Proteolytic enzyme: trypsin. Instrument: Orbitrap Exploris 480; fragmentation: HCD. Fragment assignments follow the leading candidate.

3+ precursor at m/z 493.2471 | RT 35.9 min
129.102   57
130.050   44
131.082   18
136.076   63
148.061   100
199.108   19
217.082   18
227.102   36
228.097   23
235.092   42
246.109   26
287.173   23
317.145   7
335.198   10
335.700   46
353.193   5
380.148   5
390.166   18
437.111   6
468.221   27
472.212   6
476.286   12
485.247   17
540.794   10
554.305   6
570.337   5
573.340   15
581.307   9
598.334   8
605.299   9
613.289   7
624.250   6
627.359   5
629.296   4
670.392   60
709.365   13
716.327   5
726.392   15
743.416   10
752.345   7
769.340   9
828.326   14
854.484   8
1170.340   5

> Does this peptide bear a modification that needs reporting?
No, none.

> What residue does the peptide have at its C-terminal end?
E (glutamate).

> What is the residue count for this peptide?
12 residues.

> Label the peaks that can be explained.
148.06 [y1+]; 235.09 [y2+]; 624.25 [y5+]; 752.35 [y6+]; 485.25 [b4+]; 598.33 [b5+]; 726.39 [b6+]; 854.48 [b7+]; 540.79 [b9++]; 130.05 [y1-H2O+]; 217.08 [y2-H2O+]; 380.15 [y3-H2O+]; 353.19 [b3-H2O+]; 468.22 [b4-NH3+]; 581.31 [b5-NH3+]; 709.37 [b6-NH3+]; 570.34 [a5+]; 199.11 [int. PE-CO]; 227.10 [int. PE]; 390.17 [int. PEY]; 136.08 [immonium Y]

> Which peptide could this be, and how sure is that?
KNQNIQKPEYSE - 0.99

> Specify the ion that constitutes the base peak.
mz=148.061; ion=y1+; description=the last residue (E), charge 1+